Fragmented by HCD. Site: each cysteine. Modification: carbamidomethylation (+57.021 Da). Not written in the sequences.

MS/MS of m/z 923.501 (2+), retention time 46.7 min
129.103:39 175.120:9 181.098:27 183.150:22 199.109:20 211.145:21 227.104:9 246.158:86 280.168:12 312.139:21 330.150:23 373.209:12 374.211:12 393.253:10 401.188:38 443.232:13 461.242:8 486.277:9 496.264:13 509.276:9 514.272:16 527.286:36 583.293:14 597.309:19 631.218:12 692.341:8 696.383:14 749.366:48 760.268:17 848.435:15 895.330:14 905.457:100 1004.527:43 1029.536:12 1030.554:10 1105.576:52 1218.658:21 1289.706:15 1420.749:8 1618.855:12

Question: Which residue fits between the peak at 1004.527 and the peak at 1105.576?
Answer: The gap is 101.049, which matches threonine (T), residue mass 101.048.

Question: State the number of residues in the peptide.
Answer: Length: 18 residues.

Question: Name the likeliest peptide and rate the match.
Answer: KVPTMALTVGVGTVMDAR - 99%

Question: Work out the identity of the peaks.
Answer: y1 at 175.120; int(PT-H2O) at 181.098; int(PT) at 199.109; b2-NH3 at 211.145; y2 at 246.158; int(PTM-H2O) at 312.139; int(PTM) at 330.150; int(PTMA) at 401.188; int(PTMAL) at 514.272; y6 at 692.341; y7 at 749.366; y8 at 848.435; y9 at 905.457; y10 at 1004.527; y11 at 1105.576; y12 at 1218.658; y13 at 1289.706; y14 at 1420.749; y16 at 1618.855

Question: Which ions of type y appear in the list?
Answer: y1, y2, y6, y7, y8, y9, y10, y11, y12, y13, y14 and y16.